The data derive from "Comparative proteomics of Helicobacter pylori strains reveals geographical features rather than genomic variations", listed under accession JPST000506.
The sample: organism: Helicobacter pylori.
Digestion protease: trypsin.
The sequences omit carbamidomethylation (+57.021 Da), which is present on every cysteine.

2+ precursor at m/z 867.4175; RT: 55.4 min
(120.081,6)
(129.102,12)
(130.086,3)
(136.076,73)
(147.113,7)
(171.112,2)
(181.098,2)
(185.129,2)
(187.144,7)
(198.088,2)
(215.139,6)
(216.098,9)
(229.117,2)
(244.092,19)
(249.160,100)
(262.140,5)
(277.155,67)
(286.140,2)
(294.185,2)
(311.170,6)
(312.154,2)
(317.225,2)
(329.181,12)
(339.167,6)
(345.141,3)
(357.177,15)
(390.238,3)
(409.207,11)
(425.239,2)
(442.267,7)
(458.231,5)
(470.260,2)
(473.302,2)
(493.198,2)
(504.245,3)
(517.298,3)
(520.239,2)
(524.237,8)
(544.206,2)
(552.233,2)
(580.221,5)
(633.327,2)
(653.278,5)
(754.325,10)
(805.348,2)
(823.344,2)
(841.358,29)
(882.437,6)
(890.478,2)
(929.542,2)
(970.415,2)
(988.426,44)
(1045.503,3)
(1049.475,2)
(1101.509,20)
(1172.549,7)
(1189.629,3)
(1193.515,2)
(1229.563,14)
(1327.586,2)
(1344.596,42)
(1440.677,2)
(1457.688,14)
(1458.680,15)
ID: LYLN(deam)GAIFSTEDFDK
P(correct): 99%
Modifications: deamidation on N4
Mass error: +0.5 ppm
Backbone bonds with an ion: 13 of 14
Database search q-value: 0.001
Labelled peaks:
120.081 F immonium
129.102 y(1)-H2O
130.086 y(1)-NH3
136.076 Y immonium
147.113 y(1)
185.129 internal-AI
229.117 internal-LN(deam)
244.092 internal-N(deam)GA
249.160 a(2)
262.140 y(2)
277.155 b(2)
286.140 internal-LN(deam)G
357.177 internal-LN(deam)GA
390.238 b(3)
409.207 y(3)
524.237 y(4)
633.327 b(6)
653.278 y(5)
754.325 y(6)
823.344 y(7)-H2O
841.358 y(7)
970.415 y(8)-H2O
988.426 y(8)
1101.509 y(9)
1172.549 y(10)
1229.563 y(11)
1344.596 y(12)
1457.688 y(13)
1458.680 y(13) isotope